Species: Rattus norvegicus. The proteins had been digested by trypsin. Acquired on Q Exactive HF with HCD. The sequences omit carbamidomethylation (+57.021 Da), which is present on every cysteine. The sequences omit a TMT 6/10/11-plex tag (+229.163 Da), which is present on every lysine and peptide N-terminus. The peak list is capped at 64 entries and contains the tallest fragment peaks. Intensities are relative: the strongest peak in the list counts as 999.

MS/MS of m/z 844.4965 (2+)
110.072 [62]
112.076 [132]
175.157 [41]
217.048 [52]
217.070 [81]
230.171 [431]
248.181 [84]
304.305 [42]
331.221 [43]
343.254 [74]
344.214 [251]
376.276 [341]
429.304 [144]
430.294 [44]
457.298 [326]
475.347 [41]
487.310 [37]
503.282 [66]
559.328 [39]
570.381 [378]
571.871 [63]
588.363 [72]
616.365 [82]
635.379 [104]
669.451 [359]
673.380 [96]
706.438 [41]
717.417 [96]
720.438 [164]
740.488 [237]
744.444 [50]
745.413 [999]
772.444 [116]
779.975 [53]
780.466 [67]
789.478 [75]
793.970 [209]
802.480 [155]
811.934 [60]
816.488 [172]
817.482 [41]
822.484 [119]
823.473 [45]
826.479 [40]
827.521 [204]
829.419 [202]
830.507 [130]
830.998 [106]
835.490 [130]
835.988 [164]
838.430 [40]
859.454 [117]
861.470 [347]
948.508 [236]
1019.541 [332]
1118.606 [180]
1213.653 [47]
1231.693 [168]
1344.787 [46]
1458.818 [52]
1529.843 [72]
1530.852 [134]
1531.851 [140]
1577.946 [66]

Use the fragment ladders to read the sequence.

Precursor m/z = 844.4965, charge = 2+, neutral mass = 1686.978 Da.

Series: y; read from: C-terminus; start: water plus a proton (19.018):
y1 376.276: +357.258 = K(+229.16)
y2 475.347: +99.071 = V
y3 635.379: +160.032 = C(+57.02)
y5 861.470: +226.091 = perhaps E + P (order unknown)
y6 948.508: +87.038 = S
y7 1019.541: +71.033 = A
y8 1118.606: +99.065 = V
y9 1231.693: +113.087 = L/I
y10 1344.787: +113.094 = L/I
Subtract the last y ion from the whole peptide (MH+): 343.20 = N with the terminal +229.16

The b ions, taken from the N-terminus, build up from a proton (1.007):
b1 344.214: +343.207 = N with the terminal +229.16
b2 457.298: +113.084 = L/I
b3 570.381: +113.083 = L/I
b4 669.451: +99.070 = V
b5 740.488: +71.037 = A
b6 827.521: +87.033 = S
b? 1213.653: +386.132 = a stretch that the mass alone does not identify
Step from the last b ion to MH+ less water: 456.32 = perhaps K(+229.16) + V (order unknown)

So far the sequence reads NLLVAS[226.091]CVK, with masses in place of the unread parts. L is written for L/I.

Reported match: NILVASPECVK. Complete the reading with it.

226.091: PE, 226.095 by calculation
Peptide mass: 1686.974 Da (calculated).

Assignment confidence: secure, 99%
Marked peaks: 230.17 -> cleaved tag | 570.38 -> b(3) | 669.45 -> b(4) | 861.47 -> y(5) | 376.28 -> y(1) | 1019.54 -> y(7) | 457.30 -> b(2) | 344.21 -> b(1) | 740.49 -> b(5) | 948.51 -> y(6) | 827.52 -> b(6) | 1118.61 -> y(8) | 1231.69 -> y(9) | 835.99 -> prec-17^2 | 429.30 -> a(2) | 835.49 -> prec-18^2 | 635.38 -> y(3) | 1213.65 -> b(9) | 1344.79 -> y(10) | 475.35 -> y(2)